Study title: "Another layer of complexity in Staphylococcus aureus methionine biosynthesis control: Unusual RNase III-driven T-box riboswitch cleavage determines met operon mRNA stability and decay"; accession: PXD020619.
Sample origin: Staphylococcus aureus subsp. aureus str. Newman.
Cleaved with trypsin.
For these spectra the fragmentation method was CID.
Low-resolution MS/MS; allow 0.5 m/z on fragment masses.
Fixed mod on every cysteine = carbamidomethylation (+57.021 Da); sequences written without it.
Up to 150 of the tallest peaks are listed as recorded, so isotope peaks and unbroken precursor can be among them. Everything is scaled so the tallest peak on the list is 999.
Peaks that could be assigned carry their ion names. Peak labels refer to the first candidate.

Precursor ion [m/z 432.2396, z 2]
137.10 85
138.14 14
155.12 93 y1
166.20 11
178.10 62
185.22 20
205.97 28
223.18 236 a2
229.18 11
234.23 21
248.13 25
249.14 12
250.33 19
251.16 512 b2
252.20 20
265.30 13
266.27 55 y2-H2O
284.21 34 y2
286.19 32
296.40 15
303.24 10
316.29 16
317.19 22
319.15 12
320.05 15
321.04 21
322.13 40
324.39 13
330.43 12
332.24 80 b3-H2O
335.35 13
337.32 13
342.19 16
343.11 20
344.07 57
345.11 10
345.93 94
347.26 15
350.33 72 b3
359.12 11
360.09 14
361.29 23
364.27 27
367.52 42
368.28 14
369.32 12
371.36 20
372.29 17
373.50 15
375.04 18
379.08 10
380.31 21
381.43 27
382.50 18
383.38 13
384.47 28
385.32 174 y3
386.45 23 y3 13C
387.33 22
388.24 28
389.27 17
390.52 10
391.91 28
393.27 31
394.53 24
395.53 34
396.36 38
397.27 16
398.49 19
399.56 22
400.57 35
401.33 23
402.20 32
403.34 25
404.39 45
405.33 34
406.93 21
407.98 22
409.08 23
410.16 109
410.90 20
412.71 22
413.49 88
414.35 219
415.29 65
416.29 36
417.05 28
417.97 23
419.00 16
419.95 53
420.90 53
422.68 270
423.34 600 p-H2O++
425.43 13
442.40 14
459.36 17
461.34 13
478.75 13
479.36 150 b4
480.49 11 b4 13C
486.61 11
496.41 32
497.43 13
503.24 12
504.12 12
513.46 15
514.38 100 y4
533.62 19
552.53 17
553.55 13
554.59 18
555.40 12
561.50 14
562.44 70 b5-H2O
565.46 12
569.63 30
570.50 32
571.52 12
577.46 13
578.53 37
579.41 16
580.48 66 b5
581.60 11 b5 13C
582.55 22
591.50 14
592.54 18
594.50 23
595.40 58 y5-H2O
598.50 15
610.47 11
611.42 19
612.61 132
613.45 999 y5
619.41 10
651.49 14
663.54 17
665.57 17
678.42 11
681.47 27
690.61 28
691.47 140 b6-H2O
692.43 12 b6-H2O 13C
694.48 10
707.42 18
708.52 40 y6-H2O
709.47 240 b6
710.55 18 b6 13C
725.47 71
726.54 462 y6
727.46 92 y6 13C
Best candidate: HLVETEK(+8.01) [secure]
Modifications: a heavy SILAC label on K7
Elemental formula: C31[13C]6H62N8[15N]2O13
Calculated monoisotopic mass: 862.4640 Da
Protein's organism: Staphylococcus aureus
Stretches of unproven order: none